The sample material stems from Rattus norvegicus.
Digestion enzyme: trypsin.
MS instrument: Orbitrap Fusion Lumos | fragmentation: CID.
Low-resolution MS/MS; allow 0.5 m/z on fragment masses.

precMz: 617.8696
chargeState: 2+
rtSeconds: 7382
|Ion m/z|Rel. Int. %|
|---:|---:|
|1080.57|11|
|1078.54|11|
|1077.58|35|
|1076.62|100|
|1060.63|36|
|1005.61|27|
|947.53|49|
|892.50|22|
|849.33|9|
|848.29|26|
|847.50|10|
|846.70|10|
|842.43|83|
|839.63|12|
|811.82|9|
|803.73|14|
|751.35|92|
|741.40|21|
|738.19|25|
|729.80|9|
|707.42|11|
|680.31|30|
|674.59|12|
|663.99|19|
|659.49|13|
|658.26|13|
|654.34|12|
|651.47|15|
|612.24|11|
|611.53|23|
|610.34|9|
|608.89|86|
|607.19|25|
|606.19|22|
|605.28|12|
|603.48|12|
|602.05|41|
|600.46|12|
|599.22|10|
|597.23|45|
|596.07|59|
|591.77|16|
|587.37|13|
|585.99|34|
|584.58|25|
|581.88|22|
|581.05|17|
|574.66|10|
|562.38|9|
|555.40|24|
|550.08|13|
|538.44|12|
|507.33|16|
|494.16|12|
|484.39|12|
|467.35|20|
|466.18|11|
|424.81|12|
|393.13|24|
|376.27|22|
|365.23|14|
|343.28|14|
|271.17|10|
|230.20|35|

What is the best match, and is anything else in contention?
[TMT6plex]-YTSVAPVLR
Estimated probability: 0.99

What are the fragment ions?
484.39,y(4)
555.40,y(5)
654.34,y(6)
741.40,y(7)
842.43,y(8)
393.13,b(1)
494.16,b(2)
680.31,b(4)
751.35,b(5)
947.53,b(7)
1060.63,b(8)
365.23,a(1)
466.18,a(2)
608.89,parent-H2O^2